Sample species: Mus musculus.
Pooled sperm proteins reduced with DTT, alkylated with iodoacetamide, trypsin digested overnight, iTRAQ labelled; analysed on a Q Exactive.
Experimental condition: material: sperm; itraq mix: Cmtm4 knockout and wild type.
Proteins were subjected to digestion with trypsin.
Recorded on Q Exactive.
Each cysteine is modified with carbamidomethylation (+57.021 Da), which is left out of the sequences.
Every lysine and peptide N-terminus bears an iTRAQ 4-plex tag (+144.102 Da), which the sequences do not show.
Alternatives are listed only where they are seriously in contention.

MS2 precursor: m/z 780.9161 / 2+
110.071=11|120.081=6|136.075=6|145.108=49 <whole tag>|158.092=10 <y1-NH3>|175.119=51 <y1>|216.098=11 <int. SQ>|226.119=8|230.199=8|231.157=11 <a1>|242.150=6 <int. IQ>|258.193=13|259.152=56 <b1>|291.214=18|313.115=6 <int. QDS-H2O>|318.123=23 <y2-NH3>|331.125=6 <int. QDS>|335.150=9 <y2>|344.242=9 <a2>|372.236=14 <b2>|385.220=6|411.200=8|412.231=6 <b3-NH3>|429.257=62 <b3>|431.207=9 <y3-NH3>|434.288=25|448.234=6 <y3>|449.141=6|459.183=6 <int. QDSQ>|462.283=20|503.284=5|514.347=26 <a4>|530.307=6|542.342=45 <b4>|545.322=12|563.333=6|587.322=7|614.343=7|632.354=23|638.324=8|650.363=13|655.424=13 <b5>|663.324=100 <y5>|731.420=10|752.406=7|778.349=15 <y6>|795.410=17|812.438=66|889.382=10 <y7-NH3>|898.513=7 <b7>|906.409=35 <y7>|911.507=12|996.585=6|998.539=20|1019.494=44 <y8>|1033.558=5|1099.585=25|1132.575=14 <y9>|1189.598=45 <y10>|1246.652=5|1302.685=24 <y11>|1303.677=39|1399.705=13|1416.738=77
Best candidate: NLGLIQDSQICR
Reliability: secure
Mods: only the fixed ones | Elemental formula: C62[13C]3H113N20[15N]O21S | Error: -2.2 ppm | Intensity explained: 58% | Bonds covered: 10 of 11 | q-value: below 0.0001 | Observed mass: 1559.818 Da | Residues whose order the peaks leave open: S8-Q9